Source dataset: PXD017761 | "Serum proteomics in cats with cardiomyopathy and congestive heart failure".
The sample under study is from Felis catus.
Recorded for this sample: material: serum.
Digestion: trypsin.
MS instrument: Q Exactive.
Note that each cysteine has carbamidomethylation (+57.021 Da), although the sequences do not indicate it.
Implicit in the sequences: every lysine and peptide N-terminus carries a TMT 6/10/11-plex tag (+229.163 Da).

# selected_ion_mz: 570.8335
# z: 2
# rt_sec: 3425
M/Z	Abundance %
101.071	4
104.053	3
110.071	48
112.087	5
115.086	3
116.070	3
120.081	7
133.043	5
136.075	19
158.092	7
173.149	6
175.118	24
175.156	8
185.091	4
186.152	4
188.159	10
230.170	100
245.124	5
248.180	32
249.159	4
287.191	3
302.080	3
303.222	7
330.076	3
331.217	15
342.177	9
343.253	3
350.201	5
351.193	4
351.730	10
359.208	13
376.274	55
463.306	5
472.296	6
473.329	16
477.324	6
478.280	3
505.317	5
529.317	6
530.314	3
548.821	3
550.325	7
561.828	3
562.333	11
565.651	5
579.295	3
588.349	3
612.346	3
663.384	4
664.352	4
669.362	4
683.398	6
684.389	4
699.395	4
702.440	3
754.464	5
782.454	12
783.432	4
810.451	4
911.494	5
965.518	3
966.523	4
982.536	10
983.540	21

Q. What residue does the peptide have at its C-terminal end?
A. The residue is arginine (R).

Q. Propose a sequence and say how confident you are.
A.
1. ELGPGVPSR - 99%

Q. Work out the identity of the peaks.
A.
m/z 230.170: cleaved tag
m/z 175.118: y(1)
m/z 331.217: a(1)
m/z 359.208: b(1)
m/z 782.454: b(6)
m/z 342.177: y(3)-NH3
m/z 158.092: y(1)-NH3
m/z 529.317: b(3)
m/z 683.398: b(5)
m/z 472.296: b(2)
m/z 754.464: a(6)
m/z 112.087: imm(R-NH3)
m/z 245.124: y(2)-NH3
m/z 669.362: y(7)
m/z 561.828: precursor-H2O(2+)
m/z 612.346: y(6)

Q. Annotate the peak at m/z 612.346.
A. m/z 612.346 is identified as y(6), representing the last 6 residues (PGVPSR), charge 1+.